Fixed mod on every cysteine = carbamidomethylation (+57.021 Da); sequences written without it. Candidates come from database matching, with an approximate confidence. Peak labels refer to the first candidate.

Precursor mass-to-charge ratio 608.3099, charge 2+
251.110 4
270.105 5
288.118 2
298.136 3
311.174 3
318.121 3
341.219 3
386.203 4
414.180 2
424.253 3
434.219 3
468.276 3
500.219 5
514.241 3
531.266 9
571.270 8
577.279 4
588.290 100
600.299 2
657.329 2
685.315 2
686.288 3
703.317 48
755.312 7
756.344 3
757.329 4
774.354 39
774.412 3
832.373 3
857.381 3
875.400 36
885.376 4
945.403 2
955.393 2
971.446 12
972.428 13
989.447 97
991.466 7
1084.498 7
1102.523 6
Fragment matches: 434.219 -> y3 +VCR, 531.266 -> y4 +P, 588.290 -> y5 +G, 703.317 -> y6 +D, 774.354 -> y7 +A, 875.400 -> y8 +T, 989.447 -> y9 +N, 1102.523 -> y10 +I, 341.219 -> b3 +IIN, 318.121 -> y2-17, 514.241 -> y4-17, 571.270 -> y5-17, 685.315 -> y6-18, 686.288 -> y6-17, 756.344 -> y7-18, 757.329 -> y7-17, 857.381 -> y8-18, 971.446 -> y9-18, 972.428 -> y9-17, 424.253 -> b4-18, 270.105 -> DGP internal, 288.118 -> TAD internal, 414.180 -> GPVC internal
Peptide matches:
1. IINTADGPVCR, probability 0.99
Calculated mass: 1214.6078 Da; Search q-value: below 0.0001; Protein: Uncharacterized protein LOC109067214 isoform X2 (LOC109067214, A0A9R0ADV1); Order not shown by the fragments: V9-R11

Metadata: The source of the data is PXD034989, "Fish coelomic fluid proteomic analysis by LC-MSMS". The digestion used trypsin. Spectrometer: timsTOF Pro.